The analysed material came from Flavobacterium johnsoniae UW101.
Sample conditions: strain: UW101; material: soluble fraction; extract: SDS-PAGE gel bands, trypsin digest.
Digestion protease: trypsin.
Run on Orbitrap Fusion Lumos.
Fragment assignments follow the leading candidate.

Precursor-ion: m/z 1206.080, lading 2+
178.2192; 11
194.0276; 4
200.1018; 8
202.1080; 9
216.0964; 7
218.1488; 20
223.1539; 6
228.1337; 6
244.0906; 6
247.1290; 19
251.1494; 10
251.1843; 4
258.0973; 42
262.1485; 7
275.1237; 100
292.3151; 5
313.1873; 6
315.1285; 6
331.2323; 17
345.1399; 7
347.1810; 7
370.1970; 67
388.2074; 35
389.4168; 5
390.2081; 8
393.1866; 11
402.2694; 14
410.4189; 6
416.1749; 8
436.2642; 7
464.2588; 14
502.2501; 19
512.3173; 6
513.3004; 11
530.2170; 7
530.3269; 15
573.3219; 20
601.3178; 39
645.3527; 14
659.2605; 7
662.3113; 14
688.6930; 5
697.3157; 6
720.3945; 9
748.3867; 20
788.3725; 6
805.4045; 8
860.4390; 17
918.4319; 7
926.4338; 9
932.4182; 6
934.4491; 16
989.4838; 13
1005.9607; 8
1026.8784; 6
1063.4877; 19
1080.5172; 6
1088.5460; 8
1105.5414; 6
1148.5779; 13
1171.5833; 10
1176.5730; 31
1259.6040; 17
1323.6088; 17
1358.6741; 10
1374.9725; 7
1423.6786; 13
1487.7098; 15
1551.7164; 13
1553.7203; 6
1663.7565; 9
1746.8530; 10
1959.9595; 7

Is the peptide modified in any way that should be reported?
Yes, it is modified: oxidation on M11.

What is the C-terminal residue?
Lysine, written K.

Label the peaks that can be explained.
218.15 = y(2); 331.23 = y(3); 402.27 = y(4); 530.33 = y(5); 645.35 = y(6); 860.44 = y(8); 989.48 = y(9); 1088.55 = y(10); 275.12 = b(2); 388.21 = b(3); 502.25 = b(4); 601.32 = b(5); 748.39 = b(6); 805.40 = b(7); 934.45 = b(8); 1063.49 = b(9); 1176.57 = b(10); 1323.61 = b(11); 662.31 = b(11)^2; 1551.72 = b(13); 513.30 = y(5)-17; 1171.58 = y(11)-64; 1746.85 = y(16)-64; 1959.96 = y(18)-64; 370.20 = b(3)-18; 788.37 = b(7)-17; 1259.60 = b(11)-64; 1358.67 = b(12)-64; 932.42 = b(16)-18^2; 247.13 = a(2); 573.32 = a(5); 720.39 = a(6); 1148.58 = a(10); 200.10 = int QA; 216.10 = int NT; 223.15 = int HI-28; 228.13 = int IN; 244.09 = int EN; 251.15 = int HI; 313.19 = int QAI; 315.13 = int DQA; 345.14 = int ENT; 416.17 = int TDQA; 464.26 = int HINV

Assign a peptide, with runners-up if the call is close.
1. HHINVFGEELM[Oxidation]VENTDQAIAK, 99%

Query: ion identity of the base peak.
m/z 275.1237 is due to b(2), that is, the first 2 residues (HH), charge 1+.